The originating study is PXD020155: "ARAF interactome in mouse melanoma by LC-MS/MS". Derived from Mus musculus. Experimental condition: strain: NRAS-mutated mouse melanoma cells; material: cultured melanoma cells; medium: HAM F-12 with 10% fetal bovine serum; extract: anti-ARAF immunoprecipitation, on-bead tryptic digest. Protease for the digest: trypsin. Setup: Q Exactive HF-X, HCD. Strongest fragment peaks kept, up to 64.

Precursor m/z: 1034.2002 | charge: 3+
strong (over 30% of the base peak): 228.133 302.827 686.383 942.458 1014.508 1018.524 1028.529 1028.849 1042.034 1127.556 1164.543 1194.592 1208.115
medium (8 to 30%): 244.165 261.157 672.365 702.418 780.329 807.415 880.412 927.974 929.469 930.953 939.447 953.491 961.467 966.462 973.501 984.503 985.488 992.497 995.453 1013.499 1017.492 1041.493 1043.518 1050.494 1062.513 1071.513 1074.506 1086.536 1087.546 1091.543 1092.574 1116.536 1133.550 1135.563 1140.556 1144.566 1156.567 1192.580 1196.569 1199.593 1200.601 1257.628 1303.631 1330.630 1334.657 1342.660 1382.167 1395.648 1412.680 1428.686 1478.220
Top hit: AGDREVQRTMLELLNQLDGFQPNTQVK
Confidence in the match: high
Chemical formula: C132H218N40O44S; Calculated mass: 3099.5771 Da; Precursor error: +0.5 ppm; Intensity explained: 36%; Backbone bonds with an ion: 7 of 26; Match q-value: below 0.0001; Protein match: 26S proteasome regulatory subunit 6A (Psmc3, O88685); Taxon: Mus musculus; Neutral mass: 3099.579 Da; Residues whose order the peaks leave open: A1-T9, E12-Q16, G19-Q21, P22-K27
Assigned peaks: y6 = 686.383; b16^2 = 927.974; b17^2 = 984.503; b9 = 1013.499; b9 13C = 1014.508; y9 = 1018.524; precursor-NH3^3 = 1028.529; b18^2 = 1042.034; y19-NH3^2 = 1086.536; y10-NH3 = 1116.536; y10 = 1133.550; b20-NH3^2 = 1135.563; b10 = 1144.566; b21-NH3^2 = 1199.593; b21^2 = 1208.115; b11 = 1257.628; y23-NH3^2 = 1342.660; y25-NH3^2 = 1478.220